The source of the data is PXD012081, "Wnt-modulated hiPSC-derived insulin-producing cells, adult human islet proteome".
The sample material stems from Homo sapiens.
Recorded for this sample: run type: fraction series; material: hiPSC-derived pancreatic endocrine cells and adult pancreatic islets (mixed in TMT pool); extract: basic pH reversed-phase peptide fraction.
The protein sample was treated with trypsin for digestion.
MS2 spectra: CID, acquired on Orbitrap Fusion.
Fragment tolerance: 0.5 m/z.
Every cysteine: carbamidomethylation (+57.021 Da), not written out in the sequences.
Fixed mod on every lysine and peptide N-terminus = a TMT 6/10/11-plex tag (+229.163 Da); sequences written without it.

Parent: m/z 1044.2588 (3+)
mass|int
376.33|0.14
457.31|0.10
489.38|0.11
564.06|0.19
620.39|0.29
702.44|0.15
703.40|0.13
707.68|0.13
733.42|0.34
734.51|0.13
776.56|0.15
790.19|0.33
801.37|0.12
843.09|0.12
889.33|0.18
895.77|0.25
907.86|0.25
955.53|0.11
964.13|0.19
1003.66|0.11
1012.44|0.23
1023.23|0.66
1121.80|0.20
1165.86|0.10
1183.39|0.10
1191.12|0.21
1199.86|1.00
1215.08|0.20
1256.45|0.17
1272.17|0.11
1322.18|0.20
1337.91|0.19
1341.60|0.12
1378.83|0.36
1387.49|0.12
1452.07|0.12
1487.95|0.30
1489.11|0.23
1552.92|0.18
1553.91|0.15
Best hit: QVYIPNYNKPNPNQISVNNVK
How sure: very high, 99%
Monoisotopic mass: 3129.7544 Da
Error: +0.1 ppm
Matched intensity: 51%
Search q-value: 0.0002
From protein: Metastasis-associated protein MTA1 (MTA1, Q13330)
Organism: Homo sapiens
Stretches of unproven order: P5-Y7, P10-N11, P12-I15, S16-V17, N19-V20
Interpreted peaks: y(1) at 376.33 | b(2) at 457.31 | b(3) at 620.39 | b(4) at 733.42 | b(4) isotope at 734.51 | b(9)²⁺ at 790.19 | b(11)²⁺ at 895.77 | y(13)²⁺ at 955.53 | y(14)-H2O²⁺ at 1003.66 | y(14)²⁺ at 1012.44 | b(15)²⁺ at 1121.80 | y(17)²⁺ at 1199.86 | b(17)²⁺ at 1215.08 | y(18)²⁺ at 1256.45 | b(18)²⁺ at 1272.17 | y(19)²⁺ at 1337.91 | y(20)²⁺ at 1387.49 | y(12) at 1552.92 | y(12) isotope at 1553.91